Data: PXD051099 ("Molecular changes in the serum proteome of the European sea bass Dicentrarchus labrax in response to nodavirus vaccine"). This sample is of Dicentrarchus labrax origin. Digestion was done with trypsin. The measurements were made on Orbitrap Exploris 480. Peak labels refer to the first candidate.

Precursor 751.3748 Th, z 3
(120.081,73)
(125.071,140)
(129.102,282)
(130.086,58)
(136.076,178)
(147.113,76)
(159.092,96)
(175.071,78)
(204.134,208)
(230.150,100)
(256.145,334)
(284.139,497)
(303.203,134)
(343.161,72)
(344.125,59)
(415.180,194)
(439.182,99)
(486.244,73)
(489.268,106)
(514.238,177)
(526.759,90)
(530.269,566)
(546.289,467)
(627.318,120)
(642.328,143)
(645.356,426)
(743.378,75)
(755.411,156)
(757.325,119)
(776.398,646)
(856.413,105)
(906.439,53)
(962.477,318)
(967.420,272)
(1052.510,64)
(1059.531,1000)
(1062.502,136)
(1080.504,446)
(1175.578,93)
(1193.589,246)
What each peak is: 147.113 = y1, 204.134 = y2, 303.203 = y3, 489.268 = y5, 546.289 = y6, 645.356 = y7, 776.398 = y8, 962.477 = y9, 1059.531 = y10, 530.269 = y10^2+, 175.071 = b2, 439.182 = b4, 284.139 = b5^2+, 967.420 = b9, 1080.504 = b10, 1193.589 = b11, 129.102 = y1-18, 130.086 = y1-17, 1062.502 = b10-18, 1175.578 = b11-18, 1052.510 = a10, 230.150 = int TK, 343.161 = int VGGE, 415.180 = int PWM, 627.318 = int PMDGLL, 136.076 = imm. Y, 159.092 = imm. W
Candidate sequences:
#1 SSYTKPMDGLLPWMVGGEVGK [firm]
Monoisotopic mass: 2251.1017 Da; Cleavages seen: 14 of 20; From protein: Vitamin K-dependent protein C (proca, A0A8P4KGN8); Measured neutral mass: 2251.103 Da; Order not shown by the fragments: Y3-T4, P6-G9, G17-E18